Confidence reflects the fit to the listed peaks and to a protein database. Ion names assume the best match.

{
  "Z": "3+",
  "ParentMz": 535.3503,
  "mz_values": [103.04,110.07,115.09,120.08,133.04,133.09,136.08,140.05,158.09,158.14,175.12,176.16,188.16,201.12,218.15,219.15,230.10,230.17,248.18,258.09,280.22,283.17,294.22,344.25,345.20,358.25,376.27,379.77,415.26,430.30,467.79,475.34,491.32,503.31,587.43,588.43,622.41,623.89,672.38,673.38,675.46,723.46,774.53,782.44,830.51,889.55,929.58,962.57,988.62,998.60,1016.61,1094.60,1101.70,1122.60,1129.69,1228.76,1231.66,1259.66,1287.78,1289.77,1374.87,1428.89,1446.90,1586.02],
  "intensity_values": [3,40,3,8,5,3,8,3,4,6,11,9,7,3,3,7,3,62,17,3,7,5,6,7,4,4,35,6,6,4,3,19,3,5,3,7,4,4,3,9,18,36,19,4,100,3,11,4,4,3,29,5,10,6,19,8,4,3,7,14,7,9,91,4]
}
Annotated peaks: 376.27 (y1+ +K[TMT6plex]); 475.34 (y2+ +V); 588.43 (y3+ +L); 675.46 (y4+ +S); 774.53 (y5+ +V); 889.55 (y6+ +D); 587.43 (b1+ +[TMT6plex]-K[TMT6plex]); 294.22 (b1++); 358.25 (b2++ +Q); 830.51 (b3+ +D); 929.58 (b4+ +V); 1016.61 (b5+ +S); 1129.69 (b6+ +L); 1228.76 (b7+ +V); 998.60 (b5-H2O+); 988.62 (a5+); 1101.70 (a6+); 230.17 (intact tag)
Best match: [TMT6plex]-K[TMT6plex]QDVSLVK[TMT6plex], probability 0.99
Modifications: a TMT 6/10/11-plex tag on the N-terminus, a TMT 6/10/11-plex tag on K1 and a TMT 6/10/11-plex tag on K8
Molecular formula: C64[13C]12H133N14[15N]3O19
Explained intensity: 47%
Bonds covered: 7 of 7
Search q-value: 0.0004
Taxon: Nematostella vectensis
Residues the ladder does not order: none

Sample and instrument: Sample organism: Nematostella vectensis. Enzyme: trypsin. Data were collected on Q Exactive.